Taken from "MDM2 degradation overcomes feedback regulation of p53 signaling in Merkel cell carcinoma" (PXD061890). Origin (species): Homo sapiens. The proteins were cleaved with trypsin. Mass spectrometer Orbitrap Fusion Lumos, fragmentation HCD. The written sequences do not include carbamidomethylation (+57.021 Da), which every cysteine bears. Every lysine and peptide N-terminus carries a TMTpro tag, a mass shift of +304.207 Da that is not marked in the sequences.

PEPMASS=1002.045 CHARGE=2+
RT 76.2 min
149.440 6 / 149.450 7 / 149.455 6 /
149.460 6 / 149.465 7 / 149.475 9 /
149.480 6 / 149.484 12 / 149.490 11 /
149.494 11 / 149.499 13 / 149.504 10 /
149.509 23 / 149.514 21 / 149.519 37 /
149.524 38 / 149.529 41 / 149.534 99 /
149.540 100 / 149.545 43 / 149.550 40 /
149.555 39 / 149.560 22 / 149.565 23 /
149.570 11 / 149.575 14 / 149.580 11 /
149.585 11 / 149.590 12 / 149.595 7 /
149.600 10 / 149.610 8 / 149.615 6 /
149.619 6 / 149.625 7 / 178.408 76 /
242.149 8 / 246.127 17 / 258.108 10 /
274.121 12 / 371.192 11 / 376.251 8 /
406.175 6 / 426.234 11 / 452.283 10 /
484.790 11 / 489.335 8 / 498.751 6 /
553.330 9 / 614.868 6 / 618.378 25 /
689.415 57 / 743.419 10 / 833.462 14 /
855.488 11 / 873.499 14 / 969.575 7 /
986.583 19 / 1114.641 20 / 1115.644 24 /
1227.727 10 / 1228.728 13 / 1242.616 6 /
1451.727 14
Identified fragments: {"b4": 689.415, "b3": 618.378, "b8 isotope": 1115.644, "b8": 1114.641, "b7": 986.583, "b6": 873.499, "b9 isotope": 1228.728, "b6-H2O": 855.488, "b9": 1227.727, "b1": 376.251, "b2": 489.335, "y3": 406.175}
Sequence: ALEAPSIQIQELCLN
Confidence in the match: very strong, 99%
Molecular formula: C81[13C]7H148N20[15N]2O28S; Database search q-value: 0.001; Protein match: SCY1-like protein 2 (SCYL2, Q6P3W7); Protein positions: 456-470; Observed mass: 2002.075 Da; Residues whose order the peaks leave open: P5-S6, Q10-L12, C13-N15